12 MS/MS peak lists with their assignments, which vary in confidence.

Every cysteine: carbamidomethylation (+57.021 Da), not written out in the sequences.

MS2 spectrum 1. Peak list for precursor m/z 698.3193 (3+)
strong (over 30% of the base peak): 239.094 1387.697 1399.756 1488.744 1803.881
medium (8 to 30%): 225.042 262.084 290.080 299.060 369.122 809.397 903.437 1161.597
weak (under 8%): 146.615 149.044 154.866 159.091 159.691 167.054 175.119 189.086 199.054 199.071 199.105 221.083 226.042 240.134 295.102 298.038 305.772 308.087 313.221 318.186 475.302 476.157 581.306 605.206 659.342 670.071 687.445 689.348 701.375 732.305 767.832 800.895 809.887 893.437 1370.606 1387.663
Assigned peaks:
- 159.091: immonium W
- 175.119: y1
- 262.084: a2
- 290.080: b2
- 475.302: y4
- 476.157: b3
- 581.306: y10²⁺
- 605.206: b4
- 687.445: y6
- 800.895: y14-NH3²⁺
- 809.397: y14²⁺
- 893.437: y15-H2O²⁺
- 1161.597: y10
- 1387.697: y12
- 1488.744: y13
- 1803.881: y15
Proposed peptide: CEWETPEGCEQVLTGK[Methyl]R (strong, 85%)

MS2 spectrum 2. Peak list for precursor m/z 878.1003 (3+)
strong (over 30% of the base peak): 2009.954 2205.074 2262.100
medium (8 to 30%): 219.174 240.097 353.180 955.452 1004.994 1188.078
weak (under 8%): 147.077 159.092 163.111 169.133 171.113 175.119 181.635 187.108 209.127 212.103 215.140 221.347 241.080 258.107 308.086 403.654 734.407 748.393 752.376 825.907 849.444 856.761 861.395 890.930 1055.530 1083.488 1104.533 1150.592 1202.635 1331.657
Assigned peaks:
- 159.092: immonium W
- 171.113: LG internal
- 175.119: y1
- 240.097: b2-H2O
- 241.080: b2-NH3
- 258.107: b2
- 353.180: b3-H2O
- 752.376: y12²⁺
- 825.907: y13²⁺
- 1004.994: y16²⁺
- 1202.635: y10
- 2205.074: y18
- 2262.100: y19
Proposed peptide: EQLGPVTQEFWDNLEK[Methyl]ETEGLR (very weak, 20%); else EQLGPVTQEFWDNLE[Methyl]KETEGLR (very weak, 5%); else EQLGPVTQEFWDNLEKETE[Methyl]GLR (very weak, 5%); else EQLGPVTQEFWDNLEKE[Methyl]TEGLR (very weak, 5%)

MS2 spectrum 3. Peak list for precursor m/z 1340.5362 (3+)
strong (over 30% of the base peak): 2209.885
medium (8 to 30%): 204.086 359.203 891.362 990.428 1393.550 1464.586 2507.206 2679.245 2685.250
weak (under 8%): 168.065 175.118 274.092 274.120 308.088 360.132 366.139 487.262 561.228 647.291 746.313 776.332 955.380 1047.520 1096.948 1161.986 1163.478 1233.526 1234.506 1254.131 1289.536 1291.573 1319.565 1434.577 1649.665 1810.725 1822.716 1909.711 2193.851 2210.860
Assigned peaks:
- 175.118: y1
- 274.120: CI internal
- 359.203: y3
- 360.132: b3
- 487.262: y4
- 561.228: PGFSGD internal
- 647.291: y5
- 776.332: y6
- 891.362: y7
- 990.428: y8
- 1161.986: y21²⁺
- 1233.526: y10
- 1289.536: b12
- 1393.550: y11
- 1464.586: y12
- 1649.665: y14
- 2209.885: y20
Proposed peptide: AQCIYTGGSSYTCSCLPGFSGDGQACQDVDECQPSR at M+1 (strong, 85%)

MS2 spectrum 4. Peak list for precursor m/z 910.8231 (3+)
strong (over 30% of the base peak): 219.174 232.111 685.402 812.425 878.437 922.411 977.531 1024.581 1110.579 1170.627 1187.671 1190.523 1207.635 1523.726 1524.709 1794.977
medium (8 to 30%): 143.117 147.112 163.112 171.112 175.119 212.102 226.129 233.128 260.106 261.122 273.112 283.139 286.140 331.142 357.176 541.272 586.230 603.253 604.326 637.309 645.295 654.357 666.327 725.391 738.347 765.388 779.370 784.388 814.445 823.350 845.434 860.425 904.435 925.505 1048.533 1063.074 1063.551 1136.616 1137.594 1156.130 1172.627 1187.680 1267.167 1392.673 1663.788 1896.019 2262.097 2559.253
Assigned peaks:
- 175.119: y1
- 812.425: y20³⁺
- 977.531: y8
- 1063.074: y18²⁺
- 1136.616: y19²⁺
- 1187.680: y10
- 1794.977: y15
- 1896.019: y16
Proposed peptide: VVPYFTQTPYSFLPLPTIK[Methyl]DAYR (very weak, 30%); else VVPYFTQTPYSFLPLPTIKD[Methyl]AYR (very weak, 10%)

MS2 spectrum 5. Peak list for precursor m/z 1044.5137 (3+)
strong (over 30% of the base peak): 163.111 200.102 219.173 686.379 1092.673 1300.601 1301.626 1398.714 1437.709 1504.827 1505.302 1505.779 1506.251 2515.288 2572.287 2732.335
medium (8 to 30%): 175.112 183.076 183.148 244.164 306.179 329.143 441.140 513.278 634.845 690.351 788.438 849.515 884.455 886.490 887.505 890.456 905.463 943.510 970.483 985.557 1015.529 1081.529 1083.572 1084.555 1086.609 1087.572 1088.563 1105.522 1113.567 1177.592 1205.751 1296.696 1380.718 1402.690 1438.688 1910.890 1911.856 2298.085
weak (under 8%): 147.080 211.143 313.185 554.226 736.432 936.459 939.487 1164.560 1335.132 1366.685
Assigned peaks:
- 183.076: b2-NH3
- 200.102: b2
- 329.143: b3
- 1088.563: y19²⁺
- 1366.685: y24²⁺
- 2515.288: y22
- 2572.287: y23
- 2732.335: y24
Proposed peptide: AQEACGPLEM[Oxidation]DSALSVVQNLEK[Methyl]DLQEVK (very weak, 15%); else AQEACGPLEM[Oxidation]DSALSVVQNLEKDLQE[Methyl]VK (very weak, 5%); else AQEACGPLEM[Oxidation]DSALSVVQNLE[Methyl]KDLQEVK (very weak, 5%)

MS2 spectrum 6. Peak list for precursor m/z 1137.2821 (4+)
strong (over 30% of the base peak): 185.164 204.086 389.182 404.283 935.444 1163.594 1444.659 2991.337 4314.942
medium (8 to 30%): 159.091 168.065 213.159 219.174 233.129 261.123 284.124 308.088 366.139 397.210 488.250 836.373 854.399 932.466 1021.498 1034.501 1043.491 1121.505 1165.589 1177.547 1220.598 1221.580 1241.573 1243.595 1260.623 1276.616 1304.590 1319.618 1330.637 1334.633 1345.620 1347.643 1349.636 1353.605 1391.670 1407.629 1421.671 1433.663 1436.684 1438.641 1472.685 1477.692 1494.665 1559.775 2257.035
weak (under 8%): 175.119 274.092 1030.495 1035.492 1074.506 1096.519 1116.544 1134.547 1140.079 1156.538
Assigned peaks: no ion series assigned
Proposed peptide: unidentified

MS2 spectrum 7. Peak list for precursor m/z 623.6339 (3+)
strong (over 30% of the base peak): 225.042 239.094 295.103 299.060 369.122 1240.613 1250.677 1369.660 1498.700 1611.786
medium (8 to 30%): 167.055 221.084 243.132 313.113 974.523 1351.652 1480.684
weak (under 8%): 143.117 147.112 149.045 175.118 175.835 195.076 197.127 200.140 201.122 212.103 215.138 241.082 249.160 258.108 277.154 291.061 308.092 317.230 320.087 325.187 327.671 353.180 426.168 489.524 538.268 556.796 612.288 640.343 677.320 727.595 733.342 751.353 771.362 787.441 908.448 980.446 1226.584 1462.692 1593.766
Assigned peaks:
- 147.112: y1
- 215.138: LE-CO internal
- 241.082: b2-NH3
- 243.132: LE internal
- 258.108: b2
- 353.180: b3-H2O
- 612.288: y10-NH3²⁺
- 640.343: y5
- 1240.613: y10
- 1351.652: y11-H2O
- 1369.660: y11
- 1498.700: y12
- 1593.766: b13
- 1611.786: y13
Proposed peptide: EQLEEEEEAK[Methyl]HNLEK (weak, 40%); else EQLEEE[Methyl]EEAKHNLEK (very weak, 15%); else EQLEEEE[Methyl]EAKHNLEK (very weak, 15%); else EQLEEEEE[Methyl]AKHNLEK (very weak, 10%)

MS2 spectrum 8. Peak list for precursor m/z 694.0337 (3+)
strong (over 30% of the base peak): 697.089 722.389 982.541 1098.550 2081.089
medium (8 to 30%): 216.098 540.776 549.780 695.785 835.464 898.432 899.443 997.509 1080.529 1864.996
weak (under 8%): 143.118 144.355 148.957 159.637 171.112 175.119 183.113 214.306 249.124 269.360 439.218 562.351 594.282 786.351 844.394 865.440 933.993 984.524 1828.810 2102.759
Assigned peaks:
- 216.098: b2
- 249.124: TF internal
- 540.776: b11-H2O²⁺
- 549.780: b11²⁺
- 562.351: y5
- 722.389: y6
- 835.464: y7
- 898.432: b9
- 982.541: y8
- 997.509: b10
- 1080.529: b11-H2O
- 1098.550: b11
- 1864.996: y17
Proposed peptide: SQSVRPGADVTFICTAK[Dimethyl]SK (very weak, 35%)

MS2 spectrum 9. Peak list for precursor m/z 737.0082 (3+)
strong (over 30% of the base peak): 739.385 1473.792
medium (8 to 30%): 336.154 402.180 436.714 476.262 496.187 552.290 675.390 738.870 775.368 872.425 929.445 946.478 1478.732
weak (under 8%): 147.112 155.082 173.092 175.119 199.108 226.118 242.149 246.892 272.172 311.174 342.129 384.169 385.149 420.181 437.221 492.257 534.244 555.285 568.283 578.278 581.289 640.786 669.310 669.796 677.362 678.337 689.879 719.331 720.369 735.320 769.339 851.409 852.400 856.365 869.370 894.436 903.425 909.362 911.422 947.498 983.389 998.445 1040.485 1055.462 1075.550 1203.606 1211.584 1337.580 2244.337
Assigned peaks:
- 175.119: y1
- 436.714: y8²⁺
- 476.262: y4
- 552.290: b6
- 640.786: b13²⁺
- 669.310: b14²⁺
- 735.320: y14-H2O²⁺
- 775.368: y7
- 851.409: b9
- 856.365: y17-NH3²⁺
- 872.425: y8
- 911.422: y9-H2O
- 929.445: y9
- 998.445: b10
- 1040.485: y10-NH3
- 1055.462: b11
- 1211.584: y12
- 1337.580: b14
Proposed peptide: RGPP[Oxidation]GAP[Oxidation]GEM[Oxidation]GPQGPP[Oxidation]GEPGFR (very weak, 25%); else RGPP[Oxidation]GAP[Oxidation]GEM[Oxidation]GPQGPPGEP[Oxidation]GFR (very weak, 10%)

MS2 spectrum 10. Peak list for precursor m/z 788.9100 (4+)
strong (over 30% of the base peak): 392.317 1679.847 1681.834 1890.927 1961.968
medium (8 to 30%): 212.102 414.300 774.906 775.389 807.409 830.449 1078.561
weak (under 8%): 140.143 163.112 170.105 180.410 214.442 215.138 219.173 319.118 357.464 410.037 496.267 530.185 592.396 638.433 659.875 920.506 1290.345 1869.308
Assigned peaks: no ion series assigned
Proposed peptide: not identified

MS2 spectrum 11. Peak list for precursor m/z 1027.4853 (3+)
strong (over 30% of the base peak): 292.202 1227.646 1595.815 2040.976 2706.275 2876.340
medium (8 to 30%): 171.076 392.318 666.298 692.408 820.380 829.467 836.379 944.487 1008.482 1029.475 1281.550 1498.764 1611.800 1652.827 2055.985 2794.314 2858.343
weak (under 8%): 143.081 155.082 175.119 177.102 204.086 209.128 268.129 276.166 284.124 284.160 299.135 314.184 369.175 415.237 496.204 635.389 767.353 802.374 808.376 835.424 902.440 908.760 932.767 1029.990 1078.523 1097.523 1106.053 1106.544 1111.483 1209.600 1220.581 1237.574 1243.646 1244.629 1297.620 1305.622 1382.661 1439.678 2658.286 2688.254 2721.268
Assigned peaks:
- 143.081: P[Oxidation]G-CO internal
- 155.082: GP internal
- 171.076: P[Oxidation]G internal
- 175.119: y1
- 177.102: a2
- 268.129: P[Oxidation]GP internal
- 276.166: y2
- 284.124: P[Oxidation]GP[Oxidation] internal
- 284.160: GLP[Oxidation] internal
- 369.175: PP[Oxidation]GT internal
- 415.237: y7²⁺
- 496.204: P[Oxidation]P[Oxidation]GPD internal
- 635.389: y5
- 692.408: y6
- 829.467: y7
- 944.487: y8
- 1008.482: y30³⁺
- 1097.523: y22-NH3²⁺
- 1106.053: y22²⁺
- 1227.646: y11
- 1498.764: y14
- 1595.815: y15
- 1652.827: y16
- 2040.976: y20
- 2706.275: y27
- 2858.343: y29-H2O
- 2876.340: y29
Proposed peptide: GFP[Oxidation]GP[Oxidation]P[Oxidation]GPDGLP[Oxidation]GSMGPP[Oxidation]GTPSVDHGFLVTR (weak, 40%)

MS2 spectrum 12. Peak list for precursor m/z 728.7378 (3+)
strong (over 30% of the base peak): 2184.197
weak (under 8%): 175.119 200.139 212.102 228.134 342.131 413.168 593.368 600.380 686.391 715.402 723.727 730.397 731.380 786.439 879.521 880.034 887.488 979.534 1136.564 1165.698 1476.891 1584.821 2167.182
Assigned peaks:
- 175.119: y1
- 200.139: a2
- 228.134: b2
- 600.380: y5
- 715.402: y6
- 786.439: y7
- 887.488: y8
- 1584.821: b14
- 2184.197: parent
Proposed peptide: NLLEK[Methyl]GK[Methyl]TEQQTADQLLAR (very weak, 15%); else NLLE[Methyl]KGK[Methyl]TEQQTADQLLAR (very weak, 5%); else NLLE[Methyl]K[Methyl]GKTEQQTADQLLAR (very weak, 5%); else NLLEK[Methyl]GKTE[Methyl]QQTADQLLAR (very weak, 5%)

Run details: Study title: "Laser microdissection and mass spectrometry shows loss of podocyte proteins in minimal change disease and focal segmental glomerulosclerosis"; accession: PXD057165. The biological source of the sample is Homo sapiens. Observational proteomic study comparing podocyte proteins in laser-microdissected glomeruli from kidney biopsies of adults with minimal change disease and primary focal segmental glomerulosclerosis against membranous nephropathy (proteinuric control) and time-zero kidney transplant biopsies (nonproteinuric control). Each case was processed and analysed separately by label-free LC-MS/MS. FFPE kidney sections on PEN slides, deparaffinized; glomeruli laser-microdissected; proteins extracted by heating at 98°C in Tris/zwittergent, reduced with TCEP, alkylated with iodoacetamide, digested with trypsin/LysC; label-free LC-MS/MS on Q Exactive. Digestion: trypsin. For these measurements the instrument was Q Exactive.